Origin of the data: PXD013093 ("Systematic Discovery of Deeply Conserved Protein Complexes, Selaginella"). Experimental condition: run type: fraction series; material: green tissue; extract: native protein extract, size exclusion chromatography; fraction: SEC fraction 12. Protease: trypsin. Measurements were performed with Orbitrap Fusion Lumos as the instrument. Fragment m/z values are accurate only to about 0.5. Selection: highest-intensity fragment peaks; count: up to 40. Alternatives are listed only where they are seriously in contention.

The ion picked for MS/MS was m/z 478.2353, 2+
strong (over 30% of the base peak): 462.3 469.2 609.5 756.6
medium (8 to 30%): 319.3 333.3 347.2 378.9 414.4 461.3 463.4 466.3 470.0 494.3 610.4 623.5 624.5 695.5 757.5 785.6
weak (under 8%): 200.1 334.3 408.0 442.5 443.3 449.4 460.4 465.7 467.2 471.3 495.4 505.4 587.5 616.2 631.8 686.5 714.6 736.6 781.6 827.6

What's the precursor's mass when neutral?
The neutral mass is 954.456 Da, from (m/z − 1.00728) × 2.

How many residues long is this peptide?
It has 9 residues.

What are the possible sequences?
AGAFFESAR (prob. 99%)

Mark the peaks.
mz,ion
200.1,b3+
319.3,a4+
333.3,y3+
347.2,b4+
378.9,y6++
414.4,y7++
462.3,y4+
463.4,y4+ M+1
466.3,a5+
469.2,prec-H2O++
494.3,b5+
495.4,b5+ M+1
609.5,y5+
610.4,y5+ M+1
623.5,b6+
624.5,b6+ M+1
756.6,y6+
757.5,y6+ M+1
781.6,b8+
827.6,y7+

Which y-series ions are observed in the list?
y3, y4, y5, y6 and y7.